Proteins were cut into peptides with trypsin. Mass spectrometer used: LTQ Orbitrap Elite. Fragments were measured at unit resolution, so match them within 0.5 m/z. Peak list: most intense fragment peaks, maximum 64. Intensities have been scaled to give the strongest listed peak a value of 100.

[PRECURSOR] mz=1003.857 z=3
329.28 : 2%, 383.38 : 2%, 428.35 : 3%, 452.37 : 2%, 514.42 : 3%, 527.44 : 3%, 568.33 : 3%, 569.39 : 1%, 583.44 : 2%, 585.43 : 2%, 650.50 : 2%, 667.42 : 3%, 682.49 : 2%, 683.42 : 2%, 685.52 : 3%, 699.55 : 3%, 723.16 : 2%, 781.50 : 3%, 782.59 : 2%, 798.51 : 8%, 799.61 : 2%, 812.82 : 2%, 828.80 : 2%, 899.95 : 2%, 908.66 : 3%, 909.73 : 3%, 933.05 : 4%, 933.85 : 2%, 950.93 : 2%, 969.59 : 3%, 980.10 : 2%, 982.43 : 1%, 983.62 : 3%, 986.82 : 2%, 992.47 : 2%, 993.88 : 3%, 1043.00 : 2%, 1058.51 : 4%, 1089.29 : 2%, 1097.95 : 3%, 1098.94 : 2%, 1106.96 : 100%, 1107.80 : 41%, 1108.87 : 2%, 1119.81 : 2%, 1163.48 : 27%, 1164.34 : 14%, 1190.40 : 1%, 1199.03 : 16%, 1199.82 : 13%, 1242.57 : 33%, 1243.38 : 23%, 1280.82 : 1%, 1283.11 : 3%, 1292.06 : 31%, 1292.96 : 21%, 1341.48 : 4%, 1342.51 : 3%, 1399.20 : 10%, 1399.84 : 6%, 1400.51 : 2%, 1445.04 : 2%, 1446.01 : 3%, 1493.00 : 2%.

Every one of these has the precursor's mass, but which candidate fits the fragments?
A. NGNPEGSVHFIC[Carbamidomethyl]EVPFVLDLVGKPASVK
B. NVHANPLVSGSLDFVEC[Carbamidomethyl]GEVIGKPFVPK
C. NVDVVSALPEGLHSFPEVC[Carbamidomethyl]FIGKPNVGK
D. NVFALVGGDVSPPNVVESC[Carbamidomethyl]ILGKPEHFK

The answer is NVDVVSALPEGLHSFPEVC[Carbamidomethyl]FIGKPNVGK, option C. b and y ions with a match: 2 for A, 3 for B, 21 for C and 4 for D.

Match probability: 99%
Fragment annotation:
- 514.42: y5
- 699.55: y7
- 723.16: y13 2+
- 908.66: y16 2+
- 993.88: y18 2+
- 1106.96: y20 2+
- 1163.48: y21 2+
- 1199.03: y22 2+
- 1242.57: y23 2+
- 1292.06: y24 2+
- 1341.48: y25 2+
- 1399.20: y26 2+
- 933.05: y26 3+
- 329.28: b3
- 428.35: b4
- 527.44: b5
- 685.52: b7
- 798.51: b8
- 682.49: y7-NH3
- 667.42: b7-H2O
- 781.50: b8-NH3
- 799.61: b8 13C